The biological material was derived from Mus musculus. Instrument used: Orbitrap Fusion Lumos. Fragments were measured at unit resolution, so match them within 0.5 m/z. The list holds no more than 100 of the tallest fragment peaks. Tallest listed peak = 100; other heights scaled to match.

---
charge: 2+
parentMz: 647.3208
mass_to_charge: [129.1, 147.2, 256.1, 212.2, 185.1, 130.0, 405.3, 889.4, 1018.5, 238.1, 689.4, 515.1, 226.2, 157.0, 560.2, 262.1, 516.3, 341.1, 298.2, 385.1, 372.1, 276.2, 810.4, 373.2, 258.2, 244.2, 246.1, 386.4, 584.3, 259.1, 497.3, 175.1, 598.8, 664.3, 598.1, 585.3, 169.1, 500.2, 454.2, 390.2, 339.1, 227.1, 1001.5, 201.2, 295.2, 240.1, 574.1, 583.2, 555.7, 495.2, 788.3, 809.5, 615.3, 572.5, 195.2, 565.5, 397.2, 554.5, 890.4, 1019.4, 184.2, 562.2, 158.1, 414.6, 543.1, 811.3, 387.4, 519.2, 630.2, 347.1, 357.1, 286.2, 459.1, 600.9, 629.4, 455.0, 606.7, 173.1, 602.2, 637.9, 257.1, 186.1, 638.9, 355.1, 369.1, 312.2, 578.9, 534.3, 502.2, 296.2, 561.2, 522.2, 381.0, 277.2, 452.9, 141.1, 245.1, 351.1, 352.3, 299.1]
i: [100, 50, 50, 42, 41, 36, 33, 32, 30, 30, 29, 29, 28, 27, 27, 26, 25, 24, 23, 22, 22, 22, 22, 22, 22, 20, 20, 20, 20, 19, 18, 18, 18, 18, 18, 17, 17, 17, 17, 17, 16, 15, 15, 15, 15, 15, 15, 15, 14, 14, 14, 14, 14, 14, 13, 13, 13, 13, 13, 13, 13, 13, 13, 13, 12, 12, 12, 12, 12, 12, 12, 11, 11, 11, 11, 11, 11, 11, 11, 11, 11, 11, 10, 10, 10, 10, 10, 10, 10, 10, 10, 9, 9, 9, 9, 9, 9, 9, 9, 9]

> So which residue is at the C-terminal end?
Lysine (K).

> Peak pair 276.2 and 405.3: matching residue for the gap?
The distance between the peaks is 129.1, which fits the residue mass of glutamate (E), 129.0.

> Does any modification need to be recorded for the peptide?
The answer is yes: oxidation on M1.

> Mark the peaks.
147.2 = y1+; 262.1 = y2+; 390.2 = y3+; 689.4 = y6+; 889.4 = y8+; 1018.5 = y9+; 276.2 = b2+; 405.3 = b3+; 129.1 = y1-H2O+; 1001.5 = y9-NH3+; 258.2 = b2-H2O+; 890.4 = y8+ iso1; 1019.4 = y9+ iso1

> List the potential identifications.
M[Oxidation]KETVEGLQDK
Confidence: 99%

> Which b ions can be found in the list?
b2 and b3.

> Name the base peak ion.
It is y1-H2O+ at m/z 129.1: the last residue (K), charge 1+ after loss of water.

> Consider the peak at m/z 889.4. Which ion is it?
For m/z 889.4, the assignment is y8+: the last 8 residues (TVEGLQDK), charge 1+.

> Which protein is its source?
CAP-Gly domain-containing linker protein 2 (Clip2, Q9Z0H8), residues 822 to 832.